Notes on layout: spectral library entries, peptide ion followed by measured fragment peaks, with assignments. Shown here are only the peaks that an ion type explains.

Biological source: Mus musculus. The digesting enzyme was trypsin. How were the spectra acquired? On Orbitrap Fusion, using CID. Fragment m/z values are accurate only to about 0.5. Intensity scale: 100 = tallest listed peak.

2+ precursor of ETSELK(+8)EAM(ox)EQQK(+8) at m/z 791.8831
393.23	12	y3-H2O
411.19	16	y3
677.10	14	y11²⁺
679.43	6	b6-NH3
687.53	19	y5
727.44	26	y12²⁺
758.53	19	y6
782.94	100	parent-H2O²⁺
825.62	6	b7
887.44	29	y7
888.62	6	y7 13C
1023.75	15	y8
1043.65	6	b9
1136.64	15	y9
1154.78	9	b10-H2O
1428.66	8	b12
ID confidence: 0.99